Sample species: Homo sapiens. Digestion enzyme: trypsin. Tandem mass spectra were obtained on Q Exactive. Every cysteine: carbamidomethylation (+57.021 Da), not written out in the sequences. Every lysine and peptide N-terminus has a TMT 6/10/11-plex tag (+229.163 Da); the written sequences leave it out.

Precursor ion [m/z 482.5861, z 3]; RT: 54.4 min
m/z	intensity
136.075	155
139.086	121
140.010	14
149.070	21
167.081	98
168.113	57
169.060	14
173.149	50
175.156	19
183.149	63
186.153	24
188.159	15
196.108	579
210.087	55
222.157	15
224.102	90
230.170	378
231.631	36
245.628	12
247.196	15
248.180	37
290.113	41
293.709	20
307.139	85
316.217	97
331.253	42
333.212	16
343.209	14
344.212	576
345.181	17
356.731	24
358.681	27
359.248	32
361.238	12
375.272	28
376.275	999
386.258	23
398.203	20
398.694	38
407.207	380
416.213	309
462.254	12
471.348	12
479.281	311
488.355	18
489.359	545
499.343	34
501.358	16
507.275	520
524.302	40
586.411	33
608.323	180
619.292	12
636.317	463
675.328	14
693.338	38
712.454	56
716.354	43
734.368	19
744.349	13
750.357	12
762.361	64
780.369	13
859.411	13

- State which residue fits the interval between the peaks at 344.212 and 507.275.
  The residue matching the gap of 163.063 is tyrosine (Y), residue mass 163.063.

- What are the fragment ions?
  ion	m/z
imm Y	136.075
whole tag	230.170
y3++	293.709
a1	316.217
b1	344.212
y5-H3PO4++	356.731
y1-NH3	359.248
y1	376.275
y2-H2O	471.348
a2	479.281
y2	489.359
b2	507.275
y3	586.411
a3	608.323
b3-NH3	619.292
b3	636.317
b4-H2O	675.328
b4	693.338
y5-H3PO4	712.454
b5-H3PO4	762.361
b6-H3PO4	859.411

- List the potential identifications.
  NYEGS[+79.9663]PIK
Reliability: 99%
Runners-up: nothing close

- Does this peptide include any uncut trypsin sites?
  None were missed.

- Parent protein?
  Nucleophosmin (NPM1, P06748), residues 66 to 73.